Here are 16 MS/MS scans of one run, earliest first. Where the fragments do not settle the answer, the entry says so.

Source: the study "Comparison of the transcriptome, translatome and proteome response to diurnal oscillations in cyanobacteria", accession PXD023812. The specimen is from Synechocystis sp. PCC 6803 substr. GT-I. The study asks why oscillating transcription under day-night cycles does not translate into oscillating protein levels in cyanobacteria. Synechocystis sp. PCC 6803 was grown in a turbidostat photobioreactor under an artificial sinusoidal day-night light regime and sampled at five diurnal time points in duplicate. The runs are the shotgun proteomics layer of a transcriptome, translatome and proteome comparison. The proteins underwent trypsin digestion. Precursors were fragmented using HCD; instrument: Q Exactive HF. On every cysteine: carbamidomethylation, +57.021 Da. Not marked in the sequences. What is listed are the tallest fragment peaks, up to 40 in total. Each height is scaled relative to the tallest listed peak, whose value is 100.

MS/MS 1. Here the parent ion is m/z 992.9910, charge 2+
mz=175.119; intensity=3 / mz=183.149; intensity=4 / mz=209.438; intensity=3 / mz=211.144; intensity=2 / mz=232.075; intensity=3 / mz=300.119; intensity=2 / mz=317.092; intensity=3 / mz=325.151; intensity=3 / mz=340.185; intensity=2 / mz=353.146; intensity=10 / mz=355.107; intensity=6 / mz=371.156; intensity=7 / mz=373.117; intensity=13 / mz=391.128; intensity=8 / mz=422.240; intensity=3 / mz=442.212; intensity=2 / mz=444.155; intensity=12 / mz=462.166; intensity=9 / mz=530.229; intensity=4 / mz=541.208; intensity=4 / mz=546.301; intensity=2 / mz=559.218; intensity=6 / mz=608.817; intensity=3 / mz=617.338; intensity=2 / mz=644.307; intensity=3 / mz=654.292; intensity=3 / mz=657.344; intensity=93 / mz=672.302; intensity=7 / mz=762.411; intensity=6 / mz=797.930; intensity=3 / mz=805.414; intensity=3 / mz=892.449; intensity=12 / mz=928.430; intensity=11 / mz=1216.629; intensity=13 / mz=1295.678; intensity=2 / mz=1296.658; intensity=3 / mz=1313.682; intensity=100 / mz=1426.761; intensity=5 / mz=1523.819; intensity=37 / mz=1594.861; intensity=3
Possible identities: {"ETCAPLPPQVSSTAGNTVR": "confident"}
Precursor mass error: -0.5 ppm; Source protein: Sll0172 protein (sll0172, Q55558); Residues: 21-39; Cleavage: one end was not made by the enzyme
Marked peaks:
175.119 → y1
546.301 → y5
617.338 → y6
805.414 → y8
892.449 → y9
1216.629 → y12
608.817 → y12^2
1313.682 → y13
657.344 → y13^2
1426.761 → y14
1523.819 → y15
762.411 → y15^2
1594.861 → y16
797.930 → y16^2
391.128 → b3
462.166 → b4
559.218 → b5
672.302 → b6
1295.678 → y13-H2O
1296.658 → y13-NH3
373.117 → b3-H2O
444.155 → b4-H2O
541.208 → b5-H2O
654.292 → b6-H2O
644.307 → a6
183.149 → PL-CO internal
211.144 → PL internal
232.075 → CA internal
422.240 → PPQV internal
442.212 → CAPL internal

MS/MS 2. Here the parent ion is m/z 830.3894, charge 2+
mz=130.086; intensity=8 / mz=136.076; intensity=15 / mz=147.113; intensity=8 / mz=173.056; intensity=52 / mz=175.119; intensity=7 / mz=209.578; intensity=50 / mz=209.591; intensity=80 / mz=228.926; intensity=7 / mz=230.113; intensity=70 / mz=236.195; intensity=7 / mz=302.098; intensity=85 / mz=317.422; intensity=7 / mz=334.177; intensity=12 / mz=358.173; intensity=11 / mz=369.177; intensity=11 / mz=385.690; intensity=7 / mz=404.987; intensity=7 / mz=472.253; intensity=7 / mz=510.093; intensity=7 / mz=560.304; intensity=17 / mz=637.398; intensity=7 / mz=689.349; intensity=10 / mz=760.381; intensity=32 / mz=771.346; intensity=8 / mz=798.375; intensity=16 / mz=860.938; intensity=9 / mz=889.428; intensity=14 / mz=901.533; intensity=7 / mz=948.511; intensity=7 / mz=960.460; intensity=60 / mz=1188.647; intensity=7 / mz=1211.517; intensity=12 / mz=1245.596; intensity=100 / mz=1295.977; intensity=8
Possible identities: {"GDEIN[Deamidated]GLAEAEAQDVK": "probable"}
Precursor mass error: +0.4 ppm; Source protein: Phosphoribosylamine--glycine ligase (purD, P74232); Residues: 344-359
Marked peaks:
147.113 → y1
560.304 → y5
689.349 → y6
760.381 → y7
889.428 → y8
960.460 → y9
1245.596 → y12
173.056 → b2
302.098 → b3
771.346 → b8
130.086 → y1-NH3

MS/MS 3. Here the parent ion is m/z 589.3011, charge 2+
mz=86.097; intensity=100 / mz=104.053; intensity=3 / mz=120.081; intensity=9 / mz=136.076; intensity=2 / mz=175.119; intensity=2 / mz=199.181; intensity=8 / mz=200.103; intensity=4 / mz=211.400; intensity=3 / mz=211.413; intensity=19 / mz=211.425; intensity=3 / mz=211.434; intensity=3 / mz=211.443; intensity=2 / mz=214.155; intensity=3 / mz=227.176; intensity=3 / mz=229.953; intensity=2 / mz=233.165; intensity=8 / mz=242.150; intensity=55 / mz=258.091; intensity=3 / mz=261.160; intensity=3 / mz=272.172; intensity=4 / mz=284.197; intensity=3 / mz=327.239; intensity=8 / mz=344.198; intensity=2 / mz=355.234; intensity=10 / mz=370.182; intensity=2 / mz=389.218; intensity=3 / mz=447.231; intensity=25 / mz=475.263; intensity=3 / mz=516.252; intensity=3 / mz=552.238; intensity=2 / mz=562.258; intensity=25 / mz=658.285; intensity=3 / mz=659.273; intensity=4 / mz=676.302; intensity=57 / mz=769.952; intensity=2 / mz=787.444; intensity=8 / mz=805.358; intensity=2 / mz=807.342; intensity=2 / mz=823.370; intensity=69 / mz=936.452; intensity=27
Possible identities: {"AGILFNN[Deamidated]GASGR": "confident"}
Precursor mass error: -0.9 ppm; Source protein: Sll1892 protein (sll1892, P74107); Residues: 78-89
Marked peaks:
175.119 → y1
447.231 → y5
562.258 → y6
676.302 → y7
823.370 → y8
936.452 → y9
242.150 → b3
355.234 → b4
658.285 → y7-H2O
659.273 → y7-NH3
805.358 → y8-H2O
214.155 → a3
327.239 → a4
199.181 → IL-CO internal
227.176 → IL internal
233.165 → LF-CO internal
261.160 → LF internal
284.197 → GIL internal
86.097 → imm. L/I
120.081 → imm. F

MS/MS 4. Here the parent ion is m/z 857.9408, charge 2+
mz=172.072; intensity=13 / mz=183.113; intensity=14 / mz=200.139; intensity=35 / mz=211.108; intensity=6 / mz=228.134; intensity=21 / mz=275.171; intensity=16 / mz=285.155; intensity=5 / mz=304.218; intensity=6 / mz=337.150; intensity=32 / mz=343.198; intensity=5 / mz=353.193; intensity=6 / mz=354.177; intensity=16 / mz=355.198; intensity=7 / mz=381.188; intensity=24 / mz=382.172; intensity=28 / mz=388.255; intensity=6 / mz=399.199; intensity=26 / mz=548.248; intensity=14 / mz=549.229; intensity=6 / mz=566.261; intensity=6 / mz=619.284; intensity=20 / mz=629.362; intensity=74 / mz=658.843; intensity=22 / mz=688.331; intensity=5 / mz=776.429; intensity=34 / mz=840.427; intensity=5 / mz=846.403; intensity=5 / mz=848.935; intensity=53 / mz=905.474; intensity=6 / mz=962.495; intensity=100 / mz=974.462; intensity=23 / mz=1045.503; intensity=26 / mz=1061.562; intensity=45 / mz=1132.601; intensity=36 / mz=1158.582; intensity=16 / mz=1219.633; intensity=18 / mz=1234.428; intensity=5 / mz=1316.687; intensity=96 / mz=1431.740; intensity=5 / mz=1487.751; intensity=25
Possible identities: {"QVGNPSAVGEFPGSLGAK": "confident"}
Precursor mass error: -0.9 ppm; Source protein: Phycobiliprotein ApcE (apcE, Q55544); Residues: 494-511; Cleavage: one end was not made by the enzyme
Marked peaks:
275.171 → y3
388.255 → y4
629.362 → y7
776.429 → y8
905.474 → y9
962.495 → y10
1061.562 → y11
1132.601 → y12
1219.633 → y13
1316.687 → y14
658.843 → y14^2
1487.751 → y16
228.134 → b2
285.155 → b3
399.199 → b4
211.108 → b2-NH3
381.188 → b4-H2O
382.172 → b4-NH3
566.261 → b6-NH3
200.139 → a2
848.935 → precursor-H2O^2
172.072 → GN internal
355.198 → PSAV internal

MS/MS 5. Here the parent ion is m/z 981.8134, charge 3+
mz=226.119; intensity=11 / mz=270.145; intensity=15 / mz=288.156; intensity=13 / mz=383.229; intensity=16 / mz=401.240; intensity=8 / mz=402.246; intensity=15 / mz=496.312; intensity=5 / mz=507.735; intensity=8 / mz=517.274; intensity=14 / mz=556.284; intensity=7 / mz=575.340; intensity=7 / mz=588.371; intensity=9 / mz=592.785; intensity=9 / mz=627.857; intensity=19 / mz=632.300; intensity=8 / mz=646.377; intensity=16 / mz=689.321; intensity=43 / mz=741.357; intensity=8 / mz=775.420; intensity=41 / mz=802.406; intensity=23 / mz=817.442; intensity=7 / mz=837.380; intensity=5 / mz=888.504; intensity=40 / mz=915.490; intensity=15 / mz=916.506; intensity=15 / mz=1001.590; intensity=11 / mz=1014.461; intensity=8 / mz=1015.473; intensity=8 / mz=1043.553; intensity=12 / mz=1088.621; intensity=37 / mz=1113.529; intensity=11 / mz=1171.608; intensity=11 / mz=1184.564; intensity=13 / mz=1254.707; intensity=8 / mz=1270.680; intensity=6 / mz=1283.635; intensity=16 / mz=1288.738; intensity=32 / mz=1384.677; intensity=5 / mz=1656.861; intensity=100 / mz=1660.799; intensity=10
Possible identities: {"VQGRN[Deamidated]SAGNEVAVTCEVQQLLGDN[Deamidated]QVR": "likely", "VQ[Deamidated]GRNSAGNEVAVTCEVQQLLGDN[Deamidated]QVR": "unlikely", "VQGRNSAGN[Deamidated]EVAVTCEVQQLLGDN[Deamidated]QVR": "unlikely"}
Source protein: ATP synthase subunit beta (atpD, P26527); Residues: 39-65
Marked peaks (best match):
402.246 → y3
517.274 → y4
632.300 → y5
689.321 → y6
802.406 → y7
915.490 → y8
1043.553 → y9
1171.608 → y10
1270.680 → y11
1660.799 → y14
556.284 → b5
1014.461 → b10
507.735 → b10^2
1113.529 → b11
1184.564 → b12
592.785 → b12^2
1283.635 → b13
1384.677 → b14
837.380 → b16^2
1015.473 → b10+i

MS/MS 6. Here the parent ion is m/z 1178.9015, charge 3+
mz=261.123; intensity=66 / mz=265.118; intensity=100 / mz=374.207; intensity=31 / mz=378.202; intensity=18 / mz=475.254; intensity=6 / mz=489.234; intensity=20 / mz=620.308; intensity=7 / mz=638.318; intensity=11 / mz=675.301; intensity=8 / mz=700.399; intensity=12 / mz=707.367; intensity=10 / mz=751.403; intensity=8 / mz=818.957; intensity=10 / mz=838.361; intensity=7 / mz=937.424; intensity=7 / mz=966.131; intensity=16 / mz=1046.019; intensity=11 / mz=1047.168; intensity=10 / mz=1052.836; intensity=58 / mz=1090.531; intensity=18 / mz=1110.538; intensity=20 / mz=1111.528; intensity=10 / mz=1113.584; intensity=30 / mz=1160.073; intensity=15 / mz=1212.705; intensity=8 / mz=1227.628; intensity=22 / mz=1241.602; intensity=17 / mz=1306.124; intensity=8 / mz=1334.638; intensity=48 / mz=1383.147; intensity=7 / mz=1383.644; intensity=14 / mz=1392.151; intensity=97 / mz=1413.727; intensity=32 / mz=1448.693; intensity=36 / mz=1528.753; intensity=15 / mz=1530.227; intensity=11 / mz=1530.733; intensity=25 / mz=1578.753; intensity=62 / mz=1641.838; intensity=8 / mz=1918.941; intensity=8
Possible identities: {"TYLPYIN[Deamidated]GEYVETANYIDSVNPCRPSQAIGK picked at isotope +1": "probable"}
Source protein: L-glutamate gamma-semialdehyde dehydrogenase (putA, P74275); Residues: 500-530
Marked peaks:
700.399 → y7
1113.584 → y10
1227.628 → y11
1413.727 → y13
707.367 → y13^2
1528.753 → y14
1641.838 → y15
1918.941 → y17
1046.019 → y19^2
1110.538 → y20^2
1160.073 → y21^2
1241.602 → y22^2
1306.124 → y23^2
1334.638 → y24^2
1392.151 → y25^2
1448.693 → y26^2
1530.227 → y27^2
1578.753 → y28^2
1052.836 → y28^3
1090.531 → y29^3
265.118 → b2
378.202 → b3
475.254 → b4
638.318 → b5
751.403 → b6
1383.147 → y25-H2O^2
1383.644 → y25-NH3^2
620.308 → b5-H2O
261.123 → PY internal
374.207 → YLP internal
489.234 → PYIN[Deamidated] internal
675.301 → PYIN[Deamidated]GE internal
1530.733 → y27^2+i

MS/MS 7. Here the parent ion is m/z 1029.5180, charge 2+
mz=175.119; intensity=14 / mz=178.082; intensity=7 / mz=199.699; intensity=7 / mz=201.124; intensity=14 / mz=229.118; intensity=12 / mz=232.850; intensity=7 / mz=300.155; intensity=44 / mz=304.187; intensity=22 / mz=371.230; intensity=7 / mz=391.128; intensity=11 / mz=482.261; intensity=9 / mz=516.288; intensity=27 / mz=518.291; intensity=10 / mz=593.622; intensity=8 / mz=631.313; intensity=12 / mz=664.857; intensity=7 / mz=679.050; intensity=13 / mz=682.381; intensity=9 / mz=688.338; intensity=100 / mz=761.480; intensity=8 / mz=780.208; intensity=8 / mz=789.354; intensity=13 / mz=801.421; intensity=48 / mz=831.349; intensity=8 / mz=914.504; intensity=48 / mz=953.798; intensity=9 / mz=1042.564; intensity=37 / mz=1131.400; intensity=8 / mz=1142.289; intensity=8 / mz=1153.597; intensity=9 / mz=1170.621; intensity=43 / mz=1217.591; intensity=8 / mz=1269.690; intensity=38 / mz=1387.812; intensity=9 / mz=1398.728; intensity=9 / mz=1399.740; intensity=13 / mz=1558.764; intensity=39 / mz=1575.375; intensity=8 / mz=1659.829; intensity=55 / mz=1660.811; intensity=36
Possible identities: {"EVAVTCEVQQLLGDNQVR": "confident"}
Precursor mass error: +0.1 ppm; Source protein: ATP synthase subunit beta (atpD, P26527); Residues: 48-65; Cleavage: one end was not made by the enzyme
Marked peaks:
175.119 → y1
516.288 → y4
631.313 → y5
688.338 → y6
801.421 → y7
914.504 → y8
1042.564 → y9
1170.621 → y10
1269.690 → y11
1398.728 → y12
1558.764 → y13
229.118 → b2
300.155 → b3
1153.597 → y10-NH3
482.261 → b5-H2O
201.124 → a2
371.230 → VAVT internal
391.128 → TCE internal
1399.740 → y12+i

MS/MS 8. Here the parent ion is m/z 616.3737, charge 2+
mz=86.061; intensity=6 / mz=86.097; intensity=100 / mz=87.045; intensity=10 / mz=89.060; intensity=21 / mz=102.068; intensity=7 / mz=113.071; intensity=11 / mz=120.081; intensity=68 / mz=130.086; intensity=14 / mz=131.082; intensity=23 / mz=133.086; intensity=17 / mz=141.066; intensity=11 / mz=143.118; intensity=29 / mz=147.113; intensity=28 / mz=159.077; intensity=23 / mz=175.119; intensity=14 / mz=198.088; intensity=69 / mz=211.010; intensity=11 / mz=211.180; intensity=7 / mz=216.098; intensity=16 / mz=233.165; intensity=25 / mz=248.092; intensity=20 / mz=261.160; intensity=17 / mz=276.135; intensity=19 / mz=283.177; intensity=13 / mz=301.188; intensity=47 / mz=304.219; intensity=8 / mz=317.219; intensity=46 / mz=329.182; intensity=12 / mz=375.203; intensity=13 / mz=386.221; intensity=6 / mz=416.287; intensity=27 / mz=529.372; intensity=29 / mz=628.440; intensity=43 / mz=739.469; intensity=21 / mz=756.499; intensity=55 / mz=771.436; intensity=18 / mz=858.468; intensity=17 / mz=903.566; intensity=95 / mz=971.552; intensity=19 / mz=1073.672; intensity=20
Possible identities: {"GTGLFQVLVGLK": "confident"}
Precursor mass error: -0.6 ppm; Source protein: Phosphoribulokinase (prk, P37101); Residues: 303-314; Cleavage: one end was not made by the enzyme
Marked peaks:
147.113 → y1
317.219 → y3
416.287 → y4
529.372 → y5
628.440 → y6
756.499 → y7
903.566 → y8
1073.672 → y10
159.077 → b2
216.098 → b3
329.182 → b4
130.086 → y1-NH3
739.469 → y7-NH3
141.066 → b2-H2O
198.088 → b3-H2O
131.082 → a2
301.188 → a4
233.165 → LF-CO internal
261.160 → LF internal
276.135 → FQ internal
375.203 → FQV internal
86.097 → imm. L/I
120.081 → imm. F

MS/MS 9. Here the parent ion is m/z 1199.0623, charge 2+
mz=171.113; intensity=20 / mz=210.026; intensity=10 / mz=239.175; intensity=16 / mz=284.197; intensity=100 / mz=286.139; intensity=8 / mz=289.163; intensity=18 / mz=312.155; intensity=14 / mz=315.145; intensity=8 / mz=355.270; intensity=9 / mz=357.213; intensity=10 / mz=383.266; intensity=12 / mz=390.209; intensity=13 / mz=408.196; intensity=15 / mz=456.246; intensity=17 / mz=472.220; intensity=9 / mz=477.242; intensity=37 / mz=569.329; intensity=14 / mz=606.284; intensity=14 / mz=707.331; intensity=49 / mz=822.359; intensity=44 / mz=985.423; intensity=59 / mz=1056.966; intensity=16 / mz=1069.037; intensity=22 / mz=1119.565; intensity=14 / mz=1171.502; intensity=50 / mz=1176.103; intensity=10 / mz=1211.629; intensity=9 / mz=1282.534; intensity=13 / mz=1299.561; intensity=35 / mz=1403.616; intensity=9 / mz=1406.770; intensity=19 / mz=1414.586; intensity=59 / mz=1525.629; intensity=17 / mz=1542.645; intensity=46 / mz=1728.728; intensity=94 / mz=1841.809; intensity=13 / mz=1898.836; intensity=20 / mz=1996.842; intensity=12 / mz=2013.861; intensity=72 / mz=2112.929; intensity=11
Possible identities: {"GLLVN[Deamidated]GIWQDQWYDTESTGGR picked at isotope +1": "probable"}
Source protein: Slr0605 protein (slr0605, P74752); Residues: 2-22
Marked peaks:
289.163 → y3
390.209 → y4
477.242 → y5
606.284 → y6
707.331 → y7
822.359 → y8
985.423 → y9
1171.502 → y10
1299.561 → y11
1414.586 → y12
1542.645 → y13
1728.728 → y14
1841.809 → y15
1898.836 → y16
2013.861 → y17
2112.929 → y18
1056.966 → y18^2
171.113 → b2
284.197 → b3
383.266 → b4
1282.534 → y11-NH3
1525.629 → y13-NH3
1996.842 → y17-NH3
355.270 → a4
286.139 → N[Deamidated]GI internal
315.145 → WQ internal
472.220 → N[Deamidated]GIW internal

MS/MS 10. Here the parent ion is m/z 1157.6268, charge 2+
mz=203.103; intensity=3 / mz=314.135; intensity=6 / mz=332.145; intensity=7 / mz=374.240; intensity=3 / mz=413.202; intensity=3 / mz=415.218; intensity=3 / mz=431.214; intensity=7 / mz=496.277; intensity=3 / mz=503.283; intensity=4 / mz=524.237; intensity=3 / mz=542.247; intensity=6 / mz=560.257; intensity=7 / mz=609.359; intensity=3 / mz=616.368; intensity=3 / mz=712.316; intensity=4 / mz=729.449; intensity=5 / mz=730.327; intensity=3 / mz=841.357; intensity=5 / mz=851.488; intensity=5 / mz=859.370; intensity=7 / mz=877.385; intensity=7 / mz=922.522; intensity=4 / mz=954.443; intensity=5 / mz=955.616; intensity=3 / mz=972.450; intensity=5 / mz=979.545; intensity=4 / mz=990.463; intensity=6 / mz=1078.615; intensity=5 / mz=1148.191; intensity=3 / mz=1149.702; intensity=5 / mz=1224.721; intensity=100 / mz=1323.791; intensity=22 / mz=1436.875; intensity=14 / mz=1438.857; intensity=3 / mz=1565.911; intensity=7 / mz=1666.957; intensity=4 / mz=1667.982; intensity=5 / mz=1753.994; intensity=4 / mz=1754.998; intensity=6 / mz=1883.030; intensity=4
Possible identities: {"TTEVESTELVPGDLILLEAGVK picked at isotope +1": "confident"}
Source protein: Cation-transporting ATPase E1-E2 ATPase (sll0672, Q59999); Residues: 157-178
Marked peaks:
374.240 → y4
503.283 → y5
616.368 → y6
729.449 → y7
955.616 → y9
1224.721 → y12
1323.791 → y13
1436.875 → y14
1565.911 → y15
1666.957 → y16
1753.994 → y17
1883.030 → y18
203.103 → b2
332.145 → b3
431.214 → b4
560.257 → b5
877.385 → b8
990.463 → b9
314.135 → b3-H2O
413.202 → b4-H2O
542.247 → b5-H2O
730.327 → b7-H2O
859.370 → b8-H2O
972.450 → b9-H2O
496.277 → PGDLI internal
609.359 → PGDLIL internal
1754.998 → y17+i

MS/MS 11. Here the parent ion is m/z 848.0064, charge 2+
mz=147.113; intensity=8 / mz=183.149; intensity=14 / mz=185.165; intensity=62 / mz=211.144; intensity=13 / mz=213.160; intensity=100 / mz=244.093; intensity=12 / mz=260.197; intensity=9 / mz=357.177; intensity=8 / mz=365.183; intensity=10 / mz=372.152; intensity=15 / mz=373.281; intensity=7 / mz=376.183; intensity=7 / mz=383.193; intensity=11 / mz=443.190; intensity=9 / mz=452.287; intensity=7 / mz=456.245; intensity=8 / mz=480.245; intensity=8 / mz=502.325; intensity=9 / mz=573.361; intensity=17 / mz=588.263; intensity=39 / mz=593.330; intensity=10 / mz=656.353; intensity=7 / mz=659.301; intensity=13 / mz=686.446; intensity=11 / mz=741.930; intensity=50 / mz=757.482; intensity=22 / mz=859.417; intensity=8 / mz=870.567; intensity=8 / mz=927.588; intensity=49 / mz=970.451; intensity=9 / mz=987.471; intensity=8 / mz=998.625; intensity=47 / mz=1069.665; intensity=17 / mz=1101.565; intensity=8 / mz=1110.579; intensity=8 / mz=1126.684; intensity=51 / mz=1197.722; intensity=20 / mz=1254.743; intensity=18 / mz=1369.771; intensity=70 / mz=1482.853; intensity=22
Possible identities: {"IVIN[Deamidated]GAGAAGLAIAELLK": "confident"}
Precursor mass error: +0.3 ppm; Source protein: Malic enzyme (me, P72661); Residues: 266-283
Marked peaks:
147.113 → y1
260.197 → y2
373.281 → y3
502.325 → y4
573.361 → y5
686.446 → y6
757.482 → y7
870.567 → y8
927.588 → y9
998.625 → y10
1069.665 → y11
1126.684 → y12
1197.722 → y13
1254.743 → y14
1369.771 → y15
1482.853 → y16
741.930 → y16^2
213.160 → b2
185.165 → a2
244.093 → N[Deamidated]GA internal
357.177 → IN[Deamidated]GA internal

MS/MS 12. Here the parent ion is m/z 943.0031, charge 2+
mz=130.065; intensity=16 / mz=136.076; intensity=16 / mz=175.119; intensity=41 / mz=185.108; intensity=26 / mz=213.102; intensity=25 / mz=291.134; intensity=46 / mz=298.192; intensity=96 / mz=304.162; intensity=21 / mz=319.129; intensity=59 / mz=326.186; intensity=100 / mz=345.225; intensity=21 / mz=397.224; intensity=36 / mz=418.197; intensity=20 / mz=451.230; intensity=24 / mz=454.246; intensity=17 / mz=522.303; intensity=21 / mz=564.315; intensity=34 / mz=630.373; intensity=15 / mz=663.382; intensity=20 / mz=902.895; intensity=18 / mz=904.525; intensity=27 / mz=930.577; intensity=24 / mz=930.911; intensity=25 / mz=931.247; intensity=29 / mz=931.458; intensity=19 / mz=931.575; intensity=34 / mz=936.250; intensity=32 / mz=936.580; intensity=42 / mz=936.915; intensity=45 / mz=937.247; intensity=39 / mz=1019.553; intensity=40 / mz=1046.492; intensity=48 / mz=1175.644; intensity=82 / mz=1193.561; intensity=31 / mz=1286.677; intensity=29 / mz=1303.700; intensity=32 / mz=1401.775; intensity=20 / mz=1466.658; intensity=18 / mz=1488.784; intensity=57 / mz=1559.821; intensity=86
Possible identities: {"[Delta:H(2)C(2)]-IWAGQQGVDQIVLFER": "probable"}
Precursor mass error: +1.2 ppm; Source protein: Virginiamycin B lyase (sll0173, Q55557); Residues: 335-350
Marked peaks:
175.119 → y1
304.162 → y2
451.230 → y3
564.315 → y4
663.382 → y5
904.525 → y7
1019.553 → y8
1175.644 → y10
1303.700 → y11
1488.784 → y13
1559.821 → y14
326.186 → b2
397.224 → b3
454.246 → b4
1286.677 → y11-NH3
298.192 → a2

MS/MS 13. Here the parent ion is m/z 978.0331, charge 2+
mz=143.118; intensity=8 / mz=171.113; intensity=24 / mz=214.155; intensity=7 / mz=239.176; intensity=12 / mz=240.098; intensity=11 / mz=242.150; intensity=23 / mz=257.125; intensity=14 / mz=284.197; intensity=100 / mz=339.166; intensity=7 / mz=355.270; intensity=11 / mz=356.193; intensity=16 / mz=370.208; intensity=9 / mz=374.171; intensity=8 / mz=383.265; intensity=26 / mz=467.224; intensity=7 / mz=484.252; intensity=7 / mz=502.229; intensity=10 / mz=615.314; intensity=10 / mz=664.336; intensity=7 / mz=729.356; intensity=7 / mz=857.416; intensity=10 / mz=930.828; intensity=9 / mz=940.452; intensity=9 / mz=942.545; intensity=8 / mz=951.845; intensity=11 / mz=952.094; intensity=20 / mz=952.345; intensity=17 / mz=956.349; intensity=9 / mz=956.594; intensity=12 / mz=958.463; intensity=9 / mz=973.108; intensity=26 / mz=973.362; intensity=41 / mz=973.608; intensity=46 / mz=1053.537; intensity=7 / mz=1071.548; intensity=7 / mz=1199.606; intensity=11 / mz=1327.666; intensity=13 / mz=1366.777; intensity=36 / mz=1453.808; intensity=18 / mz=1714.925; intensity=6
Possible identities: {"AVIVPFEQLNQTLQQIN": "likely"}
Marked peaks:
171.113 → b2
284.197 → b3
383.265 → b4
1453.808 → b13
356.193 → y3-H2O
484.252 → y4-H2O
143.118 → a2
355.270 → a4
370.208 → LQQ internal
374.171 → PFE internal
502.229 → PFEQ internal
615.314 → PFEQL internal
729.356 → PFEQLN internal

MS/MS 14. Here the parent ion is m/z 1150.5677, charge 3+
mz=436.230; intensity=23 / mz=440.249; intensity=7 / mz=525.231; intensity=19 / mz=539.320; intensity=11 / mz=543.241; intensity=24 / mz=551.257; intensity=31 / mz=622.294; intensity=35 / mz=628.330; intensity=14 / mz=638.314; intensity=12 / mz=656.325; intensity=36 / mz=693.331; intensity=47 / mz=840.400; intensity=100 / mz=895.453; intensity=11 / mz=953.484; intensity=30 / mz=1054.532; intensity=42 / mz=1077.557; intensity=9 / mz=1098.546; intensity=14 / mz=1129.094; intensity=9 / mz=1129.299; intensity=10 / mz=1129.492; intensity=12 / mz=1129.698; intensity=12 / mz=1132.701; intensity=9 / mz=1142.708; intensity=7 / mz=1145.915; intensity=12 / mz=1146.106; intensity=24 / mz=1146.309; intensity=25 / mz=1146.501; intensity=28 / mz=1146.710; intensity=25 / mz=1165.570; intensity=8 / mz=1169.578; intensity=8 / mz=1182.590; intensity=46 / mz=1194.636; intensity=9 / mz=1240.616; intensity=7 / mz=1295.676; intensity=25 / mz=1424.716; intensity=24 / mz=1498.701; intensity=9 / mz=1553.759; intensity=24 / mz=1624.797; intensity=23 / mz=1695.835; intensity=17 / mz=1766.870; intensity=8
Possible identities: {"EIDQGLPAATVVASSDQAAAEEIQTIFAADNFR picked at isotope +1": "confident"}
Source protein: Glycerol-3-phosphate dehydrogenase [NAD(P)+] (gpsA, P73033); Residues: 122-154
Marked peaks:
436.230 → y3
551.257 → y4
622.294 → y5
693.331 → y6
840.400 → y7
953.484 → y8
1054.532 → y9
1182.590 → y10
1295.676 → y11
1424.716 → y12
1553.759 → y13
1624.797 → y14
1695.835 → y15
1766.870 → y16
543.241 → b5
656.325 → b6
895.453 → b9
1194.636 → b12
1165.570 → y10-NH3
525.231 → b5-H2O
638.314 → b6-H2O
1077.557 → b11-H2O
628.330 → a6
440.249 → PAATV internal
539.320 → PAATVV internal

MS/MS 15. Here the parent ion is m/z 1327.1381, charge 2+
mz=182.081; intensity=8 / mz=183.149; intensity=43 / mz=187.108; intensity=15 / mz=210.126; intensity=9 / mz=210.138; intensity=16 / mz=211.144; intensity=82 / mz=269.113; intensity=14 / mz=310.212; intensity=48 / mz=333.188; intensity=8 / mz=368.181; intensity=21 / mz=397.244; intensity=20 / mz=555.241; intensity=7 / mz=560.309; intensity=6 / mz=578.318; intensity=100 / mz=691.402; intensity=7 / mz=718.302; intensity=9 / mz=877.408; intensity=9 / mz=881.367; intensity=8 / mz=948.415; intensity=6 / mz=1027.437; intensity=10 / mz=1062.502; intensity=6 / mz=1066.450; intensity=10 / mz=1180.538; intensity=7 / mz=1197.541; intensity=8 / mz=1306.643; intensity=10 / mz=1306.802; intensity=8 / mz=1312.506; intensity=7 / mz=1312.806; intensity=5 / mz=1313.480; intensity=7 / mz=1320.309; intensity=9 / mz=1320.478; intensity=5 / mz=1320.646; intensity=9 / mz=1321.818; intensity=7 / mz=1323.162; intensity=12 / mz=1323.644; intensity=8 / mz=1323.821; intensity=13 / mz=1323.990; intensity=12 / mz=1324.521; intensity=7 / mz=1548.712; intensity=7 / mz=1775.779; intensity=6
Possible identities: {"ETINDYYQGIVDSFEWIPIVSY picked at isotope +2": "probable"}
Source protein: Sll0224 protein (sll0224, P72707); Residues: 277-298
Marked peaks:
182.081 → y1
269.113 → y2
368.181 → y3
578.318 → y5
691.402 → y6
1027.437 → b8
1197.541 → b10
560.309 → y5-H2O
555.241 → b5-H2O
718.302 → b6-H2O
881.367 → b7-H2O
1066.450 → b9-H2O
310.212 → PIV internal
397.244 → PIVS internal

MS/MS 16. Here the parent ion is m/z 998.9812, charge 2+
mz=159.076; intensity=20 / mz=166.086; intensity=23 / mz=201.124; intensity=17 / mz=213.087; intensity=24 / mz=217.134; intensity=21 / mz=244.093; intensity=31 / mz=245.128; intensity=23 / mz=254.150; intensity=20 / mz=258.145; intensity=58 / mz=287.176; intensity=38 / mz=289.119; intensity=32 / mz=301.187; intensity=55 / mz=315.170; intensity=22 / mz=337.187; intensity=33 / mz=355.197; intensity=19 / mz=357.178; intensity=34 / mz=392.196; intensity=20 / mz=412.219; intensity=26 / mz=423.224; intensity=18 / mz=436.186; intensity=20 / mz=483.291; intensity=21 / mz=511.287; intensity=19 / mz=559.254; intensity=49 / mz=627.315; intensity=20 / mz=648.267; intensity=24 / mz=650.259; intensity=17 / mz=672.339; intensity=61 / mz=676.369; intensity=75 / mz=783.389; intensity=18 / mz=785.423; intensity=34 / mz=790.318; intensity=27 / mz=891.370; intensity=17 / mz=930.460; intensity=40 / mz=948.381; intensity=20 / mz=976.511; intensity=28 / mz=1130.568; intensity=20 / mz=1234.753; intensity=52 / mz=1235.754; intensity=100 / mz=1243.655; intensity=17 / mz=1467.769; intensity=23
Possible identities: {"DAGLMALLGCGFDPGVTGVF": "probable"}
Precursor mass error: +2.2 ppm; Source protein: Carboxyaminopropylagmatine dehydrogenase (slr0049, Q55131); Residues: 127-146; Cleavage: one end was not made by the enzyme
Marked peaks:
166.086 → y1
423.224 → y4
676.369 → y7
244.093 → b3
357.178 → b4
559.254 → b6
672.339 → b7
785.423 → b8
159.076 → a2
254.150 → PGV internal
258.145 → GVT internal
355.197 → PGVT internal
412.219 → PGVTG internal
511.287 → PGVTGV internal